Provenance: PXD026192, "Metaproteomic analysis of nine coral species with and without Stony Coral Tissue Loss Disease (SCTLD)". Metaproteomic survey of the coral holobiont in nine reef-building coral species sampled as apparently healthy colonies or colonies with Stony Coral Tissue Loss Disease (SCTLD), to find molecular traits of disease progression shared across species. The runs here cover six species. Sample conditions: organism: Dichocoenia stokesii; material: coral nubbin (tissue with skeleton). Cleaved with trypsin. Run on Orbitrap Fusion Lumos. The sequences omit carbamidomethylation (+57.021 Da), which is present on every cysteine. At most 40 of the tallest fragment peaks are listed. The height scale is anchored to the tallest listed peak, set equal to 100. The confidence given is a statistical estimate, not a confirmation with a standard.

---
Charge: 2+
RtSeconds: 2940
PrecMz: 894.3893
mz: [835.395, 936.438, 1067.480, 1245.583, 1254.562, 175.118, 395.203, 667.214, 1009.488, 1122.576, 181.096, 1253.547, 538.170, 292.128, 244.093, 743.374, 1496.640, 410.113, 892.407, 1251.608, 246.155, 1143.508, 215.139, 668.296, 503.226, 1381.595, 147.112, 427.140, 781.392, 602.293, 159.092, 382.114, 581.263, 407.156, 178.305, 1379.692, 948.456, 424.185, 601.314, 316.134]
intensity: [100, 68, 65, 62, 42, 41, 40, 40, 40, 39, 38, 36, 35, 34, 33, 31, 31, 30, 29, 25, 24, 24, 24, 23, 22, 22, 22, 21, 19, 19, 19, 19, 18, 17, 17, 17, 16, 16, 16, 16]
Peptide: YQDQWMTPSEFEAR
Est. probability: 0.99
Mods: none | Chemical formula: C79H110N20O26S | Theoretical neutral mass: 1786.7621 Da | Precursor mass error: +1.1 ppm | Bonds covered: 8 of 13 | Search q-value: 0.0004 | Neutral mass: 1786.764 Da | Order not shown by the fragments: Y1-Q2, P8-E12
Fragment matches: Imm-W = 159.092; y1 = 175.118; y2 = 246.155; b2 = 292.128; b3 = 407.156; y7 = 835.395; y8 = 936.438; y9 = 1067.480; y10 = 1253.547; y12 = 1496.640